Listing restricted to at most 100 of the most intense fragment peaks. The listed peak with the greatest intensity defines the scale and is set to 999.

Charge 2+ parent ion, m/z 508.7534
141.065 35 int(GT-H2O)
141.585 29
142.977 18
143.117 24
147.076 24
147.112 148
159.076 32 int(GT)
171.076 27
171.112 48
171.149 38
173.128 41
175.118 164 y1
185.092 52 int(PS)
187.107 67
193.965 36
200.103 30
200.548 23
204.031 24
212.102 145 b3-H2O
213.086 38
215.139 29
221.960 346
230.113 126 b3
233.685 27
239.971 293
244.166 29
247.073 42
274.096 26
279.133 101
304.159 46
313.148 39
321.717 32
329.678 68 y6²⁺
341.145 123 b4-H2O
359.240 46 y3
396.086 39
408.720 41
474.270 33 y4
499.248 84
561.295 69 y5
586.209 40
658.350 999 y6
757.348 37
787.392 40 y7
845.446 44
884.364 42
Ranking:
#1 AGTEPSDAIR [confident]
Modifications: none | Elemental formula: C41H69N13O17 | Mass error: -1.2 ppm | Backbone bonds with an ion: 6 of 9 | Protein match: Pachytene checkpoint protein 2 homolog (TRIP13, Q15645) | Species: Homo sapiens | Order not fixed by the main ion series: A1-T3, A8-I9

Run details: Source organism: Homo sapiens. Sample details: strain: HCT116; material: cells; treatment: doxorubicin and biotin; dose: doxorubicin 1 µM; biotin 50 µM; time: 24 h; medium: McCoy's 5A with dialyzed FBS; extract: streptavidin enrichment of biotinylated proteins. Digestion enzyme: trypsin. Data were collected on Q Exactive. Peaks come from MaxQuant's processed lists, in which most multiply charged fragments are given as 1+.